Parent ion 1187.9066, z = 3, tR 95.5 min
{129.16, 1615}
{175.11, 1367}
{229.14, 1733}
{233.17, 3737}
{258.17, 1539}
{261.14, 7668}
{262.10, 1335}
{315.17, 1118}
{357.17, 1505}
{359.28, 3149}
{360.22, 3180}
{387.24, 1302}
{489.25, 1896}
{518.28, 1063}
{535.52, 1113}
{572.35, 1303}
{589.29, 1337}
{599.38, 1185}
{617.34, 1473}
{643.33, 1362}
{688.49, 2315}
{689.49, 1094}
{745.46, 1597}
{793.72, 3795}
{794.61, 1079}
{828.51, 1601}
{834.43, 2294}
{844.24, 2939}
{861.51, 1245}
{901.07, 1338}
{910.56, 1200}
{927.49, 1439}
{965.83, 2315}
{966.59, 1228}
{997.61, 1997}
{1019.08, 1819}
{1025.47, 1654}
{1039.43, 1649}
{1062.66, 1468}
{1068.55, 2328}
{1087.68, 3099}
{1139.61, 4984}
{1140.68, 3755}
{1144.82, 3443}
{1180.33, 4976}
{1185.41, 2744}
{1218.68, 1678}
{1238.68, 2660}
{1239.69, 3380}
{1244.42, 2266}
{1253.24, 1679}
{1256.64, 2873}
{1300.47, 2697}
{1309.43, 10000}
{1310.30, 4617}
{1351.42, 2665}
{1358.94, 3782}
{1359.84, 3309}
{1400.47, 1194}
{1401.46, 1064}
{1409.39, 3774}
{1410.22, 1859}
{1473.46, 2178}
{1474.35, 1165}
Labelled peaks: nothing assigned
Best candidate: unknown

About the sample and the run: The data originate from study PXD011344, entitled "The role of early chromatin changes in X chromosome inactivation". Material from Mus musculus was analysed. Sample conditions: strain: TX1072 female embryonic stem cell line or derived clone; material: embryonic stem cell nuclear extract; extract: anti-FLAG immunoprecipitation, on-bead digest. Cleaved with trypsin. Run on Orbitrap Fusion, fragmented with HCD. MS2 resolution: low (0.5 m/z tolerance).